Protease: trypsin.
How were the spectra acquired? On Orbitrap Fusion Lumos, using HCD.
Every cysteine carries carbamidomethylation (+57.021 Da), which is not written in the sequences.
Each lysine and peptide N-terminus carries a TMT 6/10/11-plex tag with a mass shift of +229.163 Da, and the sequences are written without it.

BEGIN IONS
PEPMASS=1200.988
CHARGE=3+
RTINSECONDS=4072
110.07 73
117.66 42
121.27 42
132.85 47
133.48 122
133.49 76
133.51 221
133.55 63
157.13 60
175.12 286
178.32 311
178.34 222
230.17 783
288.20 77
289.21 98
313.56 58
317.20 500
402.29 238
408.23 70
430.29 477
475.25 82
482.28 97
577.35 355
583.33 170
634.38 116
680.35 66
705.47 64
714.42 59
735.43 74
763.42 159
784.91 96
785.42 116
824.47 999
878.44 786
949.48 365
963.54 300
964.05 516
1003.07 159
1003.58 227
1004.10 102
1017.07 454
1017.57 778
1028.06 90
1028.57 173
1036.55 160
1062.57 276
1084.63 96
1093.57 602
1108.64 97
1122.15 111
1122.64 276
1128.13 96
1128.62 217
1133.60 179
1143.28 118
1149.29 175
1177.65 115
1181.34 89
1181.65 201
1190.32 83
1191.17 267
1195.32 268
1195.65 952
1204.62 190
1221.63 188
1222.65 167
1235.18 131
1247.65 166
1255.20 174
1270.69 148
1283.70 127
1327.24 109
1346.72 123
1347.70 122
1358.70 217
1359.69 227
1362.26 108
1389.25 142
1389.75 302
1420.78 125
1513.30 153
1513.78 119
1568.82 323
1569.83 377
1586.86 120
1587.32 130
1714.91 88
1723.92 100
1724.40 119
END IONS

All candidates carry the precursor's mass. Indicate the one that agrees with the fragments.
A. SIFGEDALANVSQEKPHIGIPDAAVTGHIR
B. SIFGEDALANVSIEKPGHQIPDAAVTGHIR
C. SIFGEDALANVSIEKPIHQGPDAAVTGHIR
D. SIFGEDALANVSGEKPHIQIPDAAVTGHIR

SIFGEDALANVSIEKPIHQGPDAAVTGHIR, option C.

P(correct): 99%
Ions assigned: 110.07 = imm. H, 175.12 = y1, 230.17 = tag ion, 288.20 = y2, 289.21 = a1, 317.20 = b1, 402.29 = a2, 408.23 = y3-17, 430.29 = b2, 482.28 = y4, 577.35 = b3, 583.33 = y5, 634.38 = b4, 735.43 = y7-18, 763.42 = b5, 784.91 = y15^2+, 824.47 = y8, 878.44 = b6, 949.48 = b7, 963.54 = y16^2+, 964.05 = y16^2+ M+1, 1017.07 = b15^2+, 1017.57 = b15^2+ M+1, 1028.06 = y17^2+, 1028.57 = y17^2+ M+1, 1036.55 = y10, 1062.57 = b8, 1093.57 = y11, 1122.15 = b17^2+, 1128.13 = y19^2+, 1128.62 = y19^2+ M+1, 1133.60 = b9, 1177.65 = y20^2+, 1181.65 = b18-18^2+, 1195.32 = prec-17^3+, 1195.65 = prec-17^3+ M+1, 1204.62 = y12-17, 1221.63 = y12, 1247.65 = b10, 1346.72 = b11, 1358.70 = y13, 1359.69 = y13 M+1, 1362.26 = y24^2+, 1389.25 = b22^2+, 1389.75 = b22^2+ M+1, 1568.82 = y15, 1569.83 = y15 M+1